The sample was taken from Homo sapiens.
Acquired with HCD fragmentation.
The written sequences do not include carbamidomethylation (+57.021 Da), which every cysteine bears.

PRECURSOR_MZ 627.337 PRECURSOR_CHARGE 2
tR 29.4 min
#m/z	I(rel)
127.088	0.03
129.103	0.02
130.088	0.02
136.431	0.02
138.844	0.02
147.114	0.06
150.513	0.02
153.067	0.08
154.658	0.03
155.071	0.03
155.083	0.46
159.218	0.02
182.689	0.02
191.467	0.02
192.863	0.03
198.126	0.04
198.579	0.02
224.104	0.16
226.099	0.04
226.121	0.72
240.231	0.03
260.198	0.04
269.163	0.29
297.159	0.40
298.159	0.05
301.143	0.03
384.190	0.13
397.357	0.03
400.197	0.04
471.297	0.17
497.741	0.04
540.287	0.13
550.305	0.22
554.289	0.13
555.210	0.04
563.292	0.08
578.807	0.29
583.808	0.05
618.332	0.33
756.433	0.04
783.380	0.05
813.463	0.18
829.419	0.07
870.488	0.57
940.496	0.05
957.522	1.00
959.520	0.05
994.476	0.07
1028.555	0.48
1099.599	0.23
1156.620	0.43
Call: PGAASGGERPNLK (99%)
Mods: none | Matched intensity: 86% | Backbone bonds with an ion: 10 of 12 | Stretches of unproven order: E8-R9, P10-N11
Peak identities: a2 at 127.088, y1-H2O at 129.103, y1-NH3 at 130.088, y1 at 147.114, b2 at 155.083, a3 at 198.126, b3 at 226.121, y2 at 260.198, a4 at 269.163, b4 at 297.159, b5 at 384.190, GGER internal at 400.197, y4 at 471.297, b11^2+ at 497.741, y11^2+ at 550.305, b12^2+ at 554.289, y12^2+ at 578.807, precursor-H2O^2+ at 618.332, y6 at 756.433, b9 at 783.380, y7 at 813.463, y8 at 870.488, y9-NH3 at 940.496, y9 at 957.522, b11 at 994.476, y10 at 1028.555, y11 at 1099.599, y12 at 1156.620